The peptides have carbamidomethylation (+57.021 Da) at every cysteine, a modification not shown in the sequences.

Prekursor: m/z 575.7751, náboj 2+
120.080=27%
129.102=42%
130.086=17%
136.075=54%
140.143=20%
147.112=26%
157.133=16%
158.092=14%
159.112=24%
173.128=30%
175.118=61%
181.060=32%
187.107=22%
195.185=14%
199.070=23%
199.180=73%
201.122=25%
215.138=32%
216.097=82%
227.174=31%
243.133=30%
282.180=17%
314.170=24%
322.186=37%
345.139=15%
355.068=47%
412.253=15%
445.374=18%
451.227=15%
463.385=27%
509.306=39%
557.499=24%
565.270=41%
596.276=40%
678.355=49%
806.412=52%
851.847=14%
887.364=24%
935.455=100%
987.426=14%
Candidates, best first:
* SQEQLNEFR	99%
Calculated monoisotopic mass: 1149.5415 Da; Backbone bonds with an ion: 7 of 8; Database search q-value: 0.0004; Protein's organism: Mus musculus; Precursor neutral mass: 1149.536 Da; Peptide ends: one end was not made by the enzyme; Order not shown by the fragments: S1-Q2
Interpreted peaks: imm. F 120.080 | y1-NH3+ 158.092 | y1+ 175.118 | b2-NH3+ 199.070 | b2+ 216.097 | y2+ 322.186 | b3+ 345.139 | y3+ 451.227 | y4+ 565.270 | y5+ 678.355 | y6+ 806.412 | y7+ 935.455

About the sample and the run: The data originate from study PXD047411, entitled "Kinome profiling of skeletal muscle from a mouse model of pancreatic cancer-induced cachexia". Sample source (organism): Mus musculus. Sample details: strain: C57BL/6J; material: quadriceps muscle; extract: multiplexed kinase inhibitor bead enrichment. The protease here was trypsin. MS2 spectra: HCD, acquired on Q Exactive HF.